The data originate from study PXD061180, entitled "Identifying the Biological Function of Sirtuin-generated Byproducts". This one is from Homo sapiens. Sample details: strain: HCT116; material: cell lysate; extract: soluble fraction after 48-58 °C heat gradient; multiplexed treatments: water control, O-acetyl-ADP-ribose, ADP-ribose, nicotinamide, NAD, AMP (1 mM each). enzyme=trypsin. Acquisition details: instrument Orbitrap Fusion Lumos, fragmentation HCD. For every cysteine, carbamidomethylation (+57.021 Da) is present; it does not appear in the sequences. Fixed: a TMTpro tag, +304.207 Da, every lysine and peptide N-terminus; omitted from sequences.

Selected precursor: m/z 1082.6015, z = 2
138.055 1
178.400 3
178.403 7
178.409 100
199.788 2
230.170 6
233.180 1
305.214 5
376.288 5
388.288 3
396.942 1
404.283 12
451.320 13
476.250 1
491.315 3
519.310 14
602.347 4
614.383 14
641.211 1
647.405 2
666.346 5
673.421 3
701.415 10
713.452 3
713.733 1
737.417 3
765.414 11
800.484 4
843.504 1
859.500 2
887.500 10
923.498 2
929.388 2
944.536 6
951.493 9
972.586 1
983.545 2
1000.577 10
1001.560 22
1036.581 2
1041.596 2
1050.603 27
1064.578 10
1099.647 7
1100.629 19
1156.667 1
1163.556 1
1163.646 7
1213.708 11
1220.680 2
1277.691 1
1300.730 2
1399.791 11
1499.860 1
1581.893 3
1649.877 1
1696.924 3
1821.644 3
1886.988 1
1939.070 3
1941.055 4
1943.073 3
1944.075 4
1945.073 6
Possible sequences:
* VDM(ox)VWIVGGSSVYK (99%)
Theoretical neutral mass: 2163.1895 Da
Precursor mass error: -0.5 ppm
Cleavages seen: 13 of 13
Protein match: Dihydrofolate reductase (DHFR, P00374)
Observed mass: 2163.188 Da
Identified fragments: 305.21 = tag ion; 376.29 = a1; 404.28 = b1; 451.32 = y1; 491.32 = a2; 519.31 = b2; 602.35 = b3-CH4SO; 614.38 = y2; 666.35 = b3; 701.42 = b4-CH4SO; 713.45 = y3; 737.42 = a4; 765.41 = b4; 800.48 = y4; 887.50 = b5-CH4SO; 923.50 = a5; 944.54 = y6; 951.49 = b5; 983.55 = y7-H2O; 1000.58 = b6-CH4SO; 1001.56 = y7; 1036.58 = a6; 1050.60 = p-CH4SO(2+); 1064.58 = b6; 1099.65 = b7-CH4SO; 1100.63 = y8; 1156.67 = b8-CH4SO; 1163.65 = b7; 1213.71 = y9; 1277.69 = b9; 1300.73 = b10-CH4SO; 1399.79 = y10; 1581.89 = y12-CH4SO; 1649.88 = b13-CH4SO; 1696.92 = y13-CH4SO